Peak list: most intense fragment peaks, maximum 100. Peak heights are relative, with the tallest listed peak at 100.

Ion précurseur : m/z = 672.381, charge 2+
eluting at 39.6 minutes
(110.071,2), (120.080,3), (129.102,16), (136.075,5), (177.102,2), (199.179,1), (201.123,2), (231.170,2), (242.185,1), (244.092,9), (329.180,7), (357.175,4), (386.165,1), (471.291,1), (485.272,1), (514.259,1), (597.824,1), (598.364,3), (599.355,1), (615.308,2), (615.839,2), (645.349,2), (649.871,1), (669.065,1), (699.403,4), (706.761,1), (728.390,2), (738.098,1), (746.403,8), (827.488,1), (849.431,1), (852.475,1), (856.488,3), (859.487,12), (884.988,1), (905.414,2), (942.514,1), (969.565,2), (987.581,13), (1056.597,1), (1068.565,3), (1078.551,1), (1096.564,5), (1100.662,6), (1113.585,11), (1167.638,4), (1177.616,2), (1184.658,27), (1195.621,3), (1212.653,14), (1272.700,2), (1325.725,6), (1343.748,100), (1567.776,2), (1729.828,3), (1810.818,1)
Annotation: 1343.748: precursor | 1184.658: a12 | 1212.653: b12 | 987.581: y9 | 859.487: y8 | 1113.585: b11 | 244.092: b3 | 746.403: y7 | 329.180: a4 | 1100.662: y10 | 1096.564: b11-NH3 | 357.175: b4 | 699.403: b7 | 1195.621: b12-NH3 | 728.390: y7-H2O | 969.565: y9-H2O | 1272.700: y12 | 645.349: y6 | 231.170: y2 | 597.824: b12-H2O 2+ | 485.272: b5 | 942.514: b9 | 386.165: internal-DGNV | 827.488: b8
Putative peptide: AGDIKLTKDGNVL
Assignment confidence: almost certain, 99%
Could also be: none
Formula: C58H102N16O20; Monoisotopic mass: 1342.7456 Da; Bonds covered: 10 of 12; Taxon: Bos taurus

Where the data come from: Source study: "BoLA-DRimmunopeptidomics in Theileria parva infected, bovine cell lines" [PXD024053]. Species sampled: Bos taurus. Protease treatment was omitted before the peptides were measured.